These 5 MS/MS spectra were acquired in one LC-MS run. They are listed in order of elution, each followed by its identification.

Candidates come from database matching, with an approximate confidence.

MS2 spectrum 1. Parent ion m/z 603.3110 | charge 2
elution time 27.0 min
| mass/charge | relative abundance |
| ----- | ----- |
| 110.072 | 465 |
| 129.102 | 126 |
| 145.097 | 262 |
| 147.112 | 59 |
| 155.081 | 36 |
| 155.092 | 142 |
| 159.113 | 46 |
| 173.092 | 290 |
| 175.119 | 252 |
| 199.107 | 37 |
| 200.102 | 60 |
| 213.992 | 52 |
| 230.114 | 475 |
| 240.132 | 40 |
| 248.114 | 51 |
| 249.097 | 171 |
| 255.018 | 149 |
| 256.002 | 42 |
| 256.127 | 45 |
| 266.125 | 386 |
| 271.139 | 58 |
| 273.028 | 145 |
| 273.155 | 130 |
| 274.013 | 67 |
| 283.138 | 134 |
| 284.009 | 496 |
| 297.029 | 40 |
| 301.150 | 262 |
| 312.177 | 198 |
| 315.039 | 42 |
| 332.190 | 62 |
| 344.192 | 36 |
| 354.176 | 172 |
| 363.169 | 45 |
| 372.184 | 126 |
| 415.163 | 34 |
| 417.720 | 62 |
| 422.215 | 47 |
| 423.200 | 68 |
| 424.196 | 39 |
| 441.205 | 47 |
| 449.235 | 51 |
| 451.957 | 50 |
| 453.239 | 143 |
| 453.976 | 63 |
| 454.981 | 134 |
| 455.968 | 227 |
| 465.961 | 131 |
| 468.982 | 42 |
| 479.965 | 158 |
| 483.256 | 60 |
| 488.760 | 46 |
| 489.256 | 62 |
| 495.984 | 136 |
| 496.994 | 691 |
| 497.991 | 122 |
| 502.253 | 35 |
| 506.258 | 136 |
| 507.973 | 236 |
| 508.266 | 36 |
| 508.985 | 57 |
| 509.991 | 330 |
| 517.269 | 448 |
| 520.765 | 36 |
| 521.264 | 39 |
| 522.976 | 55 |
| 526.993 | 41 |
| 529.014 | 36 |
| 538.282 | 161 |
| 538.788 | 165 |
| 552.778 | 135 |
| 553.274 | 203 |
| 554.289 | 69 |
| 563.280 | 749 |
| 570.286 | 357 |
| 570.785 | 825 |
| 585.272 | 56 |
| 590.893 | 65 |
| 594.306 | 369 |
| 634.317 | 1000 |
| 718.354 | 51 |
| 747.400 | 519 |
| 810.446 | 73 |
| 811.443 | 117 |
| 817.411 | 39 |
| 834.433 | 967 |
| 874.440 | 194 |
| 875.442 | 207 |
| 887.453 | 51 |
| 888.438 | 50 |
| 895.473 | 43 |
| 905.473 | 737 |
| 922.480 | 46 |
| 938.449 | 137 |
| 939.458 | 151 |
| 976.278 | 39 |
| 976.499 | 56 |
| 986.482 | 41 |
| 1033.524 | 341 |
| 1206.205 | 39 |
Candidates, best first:
- TAGAASLAGGHHR: 99%
Calculated mass: 1204.6061 Da | Order taken from the database: T1-A2
Fragment annotation: 110.07 = imm(H) | 145.10 = a2 | 155.08 = b2-18 | 173.09 = b2 | 175.12 = y1 | 200.10 = internal AGA | 230.11 = b3 | 271.14 = internal AGAA | 273.16 = a4 | 283.14 = b4-18 | 301.15 = b4 | 312.18 = y2 | 344.19 = a5 | 354.18 = b5-18 | 372.18 = b5 | 417.72 = y8^2 | 441.21 = b6-18 | 449.24 = y3 | 453.24 = y9^2 | 488.76 = y10^2 | 506.26 = y4 | 508.27 = y11-18^2 | 517.27 = y11^2 | 554.29 = b7-18 | 563.28 = y5 | 594.31 = p-18^2 | 634.32 = y6 | 747.40 = y7 | 817.41 = y8-17 | 834.43 = y8 | 887.45 = y9-18 | 888.44 = y9-17 | 905.47 = y9 | 976.50 = y10 | 1033.52 = y11

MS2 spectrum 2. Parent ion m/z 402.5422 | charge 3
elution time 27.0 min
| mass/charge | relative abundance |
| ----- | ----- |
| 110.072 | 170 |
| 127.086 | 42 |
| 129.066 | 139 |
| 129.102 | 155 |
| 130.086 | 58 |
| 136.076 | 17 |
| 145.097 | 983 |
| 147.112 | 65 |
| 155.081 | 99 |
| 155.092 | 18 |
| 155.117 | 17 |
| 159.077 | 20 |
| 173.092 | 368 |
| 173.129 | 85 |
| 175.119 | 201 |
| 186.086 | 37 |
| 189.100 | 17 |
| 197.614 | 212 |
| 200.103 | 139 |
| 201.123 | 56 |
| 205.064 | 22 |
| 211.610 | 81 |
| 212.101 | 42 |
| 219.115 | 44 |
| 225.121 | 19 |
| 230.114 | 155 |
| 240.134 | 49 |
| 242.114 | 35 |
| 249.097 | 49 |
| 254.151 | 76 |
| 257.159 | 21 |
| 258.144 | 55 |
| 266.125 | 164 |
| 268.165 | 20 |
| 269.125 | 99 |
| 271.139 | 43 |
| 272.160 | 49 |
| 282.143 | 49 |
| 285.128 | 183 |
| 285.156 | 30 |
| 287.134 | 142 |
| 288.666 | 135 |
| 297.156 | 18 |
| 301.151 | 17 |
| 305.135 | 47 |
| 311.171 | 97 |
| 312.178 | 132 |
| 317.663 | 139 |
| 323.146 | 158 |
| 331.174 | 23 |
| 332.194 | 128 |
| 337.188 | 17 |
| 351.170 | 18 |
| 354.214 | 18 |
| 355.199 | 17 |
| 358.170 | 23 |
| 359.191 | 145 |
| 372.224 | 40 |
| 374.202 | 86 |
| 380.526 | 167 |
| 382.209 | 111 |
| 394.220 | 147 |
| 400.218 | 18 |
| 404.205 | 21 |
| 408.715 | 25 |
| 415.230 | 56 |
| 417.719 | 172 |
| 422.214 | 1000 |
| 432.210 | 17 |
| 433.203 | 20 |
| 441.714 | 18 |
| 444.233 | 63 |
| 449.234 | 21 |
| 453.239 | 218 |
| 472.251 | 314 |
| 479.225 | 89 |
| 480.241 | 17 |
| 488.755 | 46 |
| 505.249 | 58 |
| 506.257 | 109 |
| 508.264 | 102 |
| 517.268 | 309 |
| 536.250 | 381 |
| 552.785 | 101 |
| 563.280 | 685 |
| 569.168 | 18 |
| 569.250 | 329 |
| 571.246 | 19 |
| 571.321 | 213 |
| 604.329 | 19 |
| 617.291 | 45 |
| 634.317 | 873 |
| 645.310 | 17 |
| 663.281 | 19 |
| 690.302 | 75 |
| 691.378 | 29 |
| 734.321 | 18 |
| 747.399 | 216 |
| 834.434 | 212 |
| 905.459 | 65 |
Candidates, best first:
- TAGAASLAGGHHR: 99%
Calculated mass: 1204.6061 Da | Order taken from the database: none
Fragment annotation: 110.07 = imm(H) | 129.07 = internal AG | 145.10 = a2 | 155.08 = b2-18 | 159.08 = internal AS | 173.09 = b2 | 173.13 = internal SL-28 | 175.12 = y1 | 186.09 = internal AGG | 200.10 = internal AGA | 201.12 = internal SL | 212.10 = b3-18 | 225.12 = y3^2 | 230.11 = b3 | 254.15 = internal ASL-18 | 271.14 = internal AGAA | 272.16 = internal ASL | 282.14 = y5^2 | 287.13 = internal GAAS | 301.15 = b4 | 312.18 = y2 | 317.66 = y6^2 | 323.15 = internal AGGH | 374.20 = y7^2 | 408.72 = y8-18^2 | 417.72 = y8^2 | 432.21 = y3-17 | 444.23 = y9-18^2 | 449.23 = y3 | 453.24 = y9^2 | 480.24 = y10-17^2 | 488.76 = y10^2 | 506.26 = y4 | 508.26 = y11-18^2 | 517.27 = y11^2 | 552.79 = y12^2 | 563.28 = y5 | 617.29 = y6-17 | 634.32 = y6 | 747.40 = y7 | 834.43 = y8 | 905.46 = y9

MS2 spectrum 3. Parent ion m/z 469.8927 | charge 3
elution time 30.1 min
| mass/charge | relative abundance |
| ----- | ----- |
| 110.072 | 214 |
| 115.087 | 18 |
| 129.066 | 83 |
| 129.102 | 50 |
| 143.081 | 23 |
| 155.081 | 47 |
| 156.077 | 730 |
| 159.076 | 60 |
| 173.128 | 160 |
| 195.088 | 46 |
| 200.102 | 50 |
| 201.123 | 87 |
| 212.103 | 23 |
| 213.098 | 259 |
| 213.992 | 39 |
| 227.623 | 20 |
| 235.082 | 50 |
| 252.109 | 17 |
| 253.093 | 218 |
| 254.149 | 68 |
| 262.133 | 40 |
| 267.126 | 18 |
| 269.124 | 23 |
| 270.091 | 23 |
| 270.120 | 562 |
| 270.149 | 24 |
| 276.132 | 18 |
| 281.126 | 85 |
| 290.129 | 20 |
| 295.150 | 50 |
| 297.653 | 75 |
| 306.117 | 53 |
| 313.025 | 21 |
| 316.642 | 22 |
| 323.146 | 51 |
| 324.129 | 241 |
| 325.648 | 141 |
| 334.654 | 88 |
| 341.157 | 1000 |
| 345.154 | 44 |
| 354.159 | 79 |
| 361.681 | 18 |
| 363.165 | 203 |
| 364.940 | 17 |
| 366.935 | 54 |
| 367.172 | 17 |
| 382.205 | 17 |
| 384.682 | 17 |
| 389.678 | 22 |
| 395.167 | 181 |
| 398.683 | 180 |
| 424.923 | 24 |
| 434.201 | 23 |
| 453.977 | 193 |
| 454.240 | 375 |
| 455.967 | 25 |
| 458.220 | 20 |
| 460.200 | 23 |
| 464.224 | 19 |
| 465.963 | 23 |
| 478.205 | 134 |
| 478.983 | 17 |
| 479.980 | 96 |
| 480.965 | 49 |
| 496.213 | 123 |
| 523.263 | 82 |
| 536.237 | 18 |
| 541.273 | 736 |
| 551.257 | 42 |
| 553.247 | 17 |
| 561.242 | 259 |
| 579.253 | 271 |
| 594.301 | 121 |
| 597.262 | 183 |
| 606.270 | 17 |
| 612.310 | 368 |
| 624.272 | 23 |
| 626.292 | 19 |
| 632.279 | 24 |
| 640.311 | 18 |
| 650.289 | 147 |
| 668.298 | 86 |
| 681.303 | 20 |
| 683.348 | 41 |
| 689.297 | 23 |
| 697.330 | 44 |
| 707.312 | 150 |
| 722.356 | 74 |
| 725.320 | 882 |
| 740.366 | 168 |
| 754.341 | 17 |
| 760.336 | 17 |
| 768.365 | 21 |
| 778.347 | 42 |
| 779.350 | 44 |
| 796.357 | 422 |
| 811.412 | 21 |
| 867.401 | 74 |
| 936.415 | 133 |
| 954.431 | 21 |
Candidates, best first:
- DHAATTAGAASLAGGH: 98%
Calculated mass: 1406.6539 Da | Order taken from the database: D1-H2
Fragment annotation: 110.07 = imm(H) | 115.09 = internal AA-28 | 129.07 = internal AG | 143.08 = internal AA | 156.08 = y1 | 159.08 = internal AS | 173.13 = internal SL-28 | 195.09 = y2-18 | 200.10 = internal AGA | 201.12 = internal SL | 213.10 = y2 | 227.62 = y5^2 | 235.08 = b2-18 | 252.11 = y3-18 | 253.09 = b2 | 262.13 = y6-18^2 | 270.12 = y3 | 290.13 = b6-18^2 | 297.65 = y7-18^2 | 306.12 = b3-18 | 323.15 = y4-18 | 324.13 = b3 | 325.65 = b7-18^2 | 334.65 = b7^2 | 341.16 = y4 | 354.16 = b8-18^2 | 361.68 = y9-18^2 | 363.17 = b8^2 | 367.17 = a4 | 389.68 = b9-18^2 | 395.17 = b4 | 398.68 = b9^2 | 434.20 = b10^2 | 454.24 = y5 | 478.21 = b5-18 | 496.21 = b5 | 523.26 = y6-18 | 541.27 = y6 | 579.25 = b6-18 | 594.30 = y7-18 | 597.26 = b6 | 612.31 = y7 | 650.29 = b7-18 | 668.30 = b7 | 683.35 = y8 | 697.33 = a8 | 707.31 = b8-18 | 722.36 = y9-18 | 725.32 = b8 | 740.37 = y9 | 768.37 = a9 | 778.35 = b9-18 | 796.36 = b9 | 811.41 = y10 | 867.40 = b10 | 936.42 = b11-18 | 954.43 = b11

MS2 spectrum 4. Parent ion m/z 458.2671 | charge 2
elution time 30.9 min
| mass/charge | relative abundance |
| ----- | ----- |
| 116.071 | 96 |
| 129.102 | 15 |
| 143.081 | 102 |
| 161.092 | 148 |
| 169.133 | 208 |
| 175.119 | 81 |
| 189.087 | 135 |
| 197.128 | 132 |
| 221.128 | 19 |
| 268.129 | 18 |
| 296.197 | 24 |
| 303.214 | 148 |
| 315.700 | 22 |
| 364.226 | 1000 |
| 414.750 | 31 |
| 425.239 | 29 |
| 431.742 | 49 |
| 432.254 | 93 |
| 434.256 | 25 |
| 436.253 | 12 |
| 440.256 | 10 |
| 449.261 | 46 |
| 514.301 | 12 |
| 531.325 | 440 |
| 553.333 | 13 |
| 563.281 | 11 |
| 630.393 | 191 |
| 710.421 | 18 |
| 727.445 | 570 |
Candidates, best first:
- STPVVEKR: 99%
Calculated mass: 914.5185 Da | Order taken from the database: none
Fragment annotation: 161.09 = a2 | 169.13 = internal PV-28 | 175.12 = y1 | 189.09 = b2 | 197.13 = internal PV | 268.13 = b3-18 | 296.20 = internal PVV | 303.21 = y2 | 315.70 = y5^2 | 364.23 = y6^2 | 414.75 = y7^2 | 425.24 = internal PVVE | 432.25 = y3 | 449.26 = p-18^2 | 514.30 = y4-17 | 531.33 = y4 | 553.33 = internal PVVEK | 630.39 = y5 | 710.42 = y6-17 | 727.45 = y6

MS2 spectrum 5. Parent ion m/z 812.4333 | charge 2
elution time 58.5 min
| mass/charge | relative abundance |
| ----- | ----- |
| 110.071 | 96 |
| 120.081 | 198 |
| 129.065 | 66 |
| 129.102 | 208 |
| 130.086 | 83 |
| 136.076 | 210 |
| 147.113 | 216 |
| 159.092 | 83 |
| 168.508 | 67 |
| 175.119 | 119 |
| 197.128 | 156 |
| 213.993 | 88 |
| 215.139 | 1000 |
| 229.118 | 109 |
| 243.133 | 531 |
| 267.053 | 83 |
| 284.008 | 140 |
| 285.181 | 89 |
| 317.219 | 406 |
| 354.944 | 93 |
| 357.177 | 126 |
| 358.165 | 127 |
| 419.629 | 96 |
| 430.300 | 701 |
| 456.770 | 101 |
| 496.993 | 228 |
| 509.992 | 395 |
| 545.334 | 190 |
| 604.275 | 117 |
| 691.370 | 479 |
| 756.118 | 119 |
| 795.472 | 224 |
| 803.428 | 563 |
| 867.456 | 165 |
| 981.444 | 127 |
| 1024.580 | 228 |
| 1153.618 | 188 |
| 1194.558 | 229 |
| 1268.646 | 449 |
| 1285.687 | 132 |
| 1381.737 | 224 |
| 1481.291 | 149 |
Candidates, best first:
- EILDETQHLDIGLK: 99%
Calculated mass: 1622.8516 Da | Order taken from the database: E1-I2, T6-Q7, H8-L9, G12-L13
Fragment annotation: 110.07 = imm(H) | 129.10 = y1-18 | 130.09 = y1-17 | 147.11 = y1 | 215.14 = a2 | 229.12 = internal LD | 243.13 = b2 | 317.22 = y3 | 430.30 = y4 | 545.33 = y5 | 691.37 = y12^2 | 795.47 = y7 | 803.43 = p-18^2 | 1024.58 = y9 | 1153.62 = y10 | 1194.56 = b10 | 1268.65 = y11 | 1381.74 = y12

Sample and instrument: The material is from Homo sapiens. Fragmentation technique: HCD.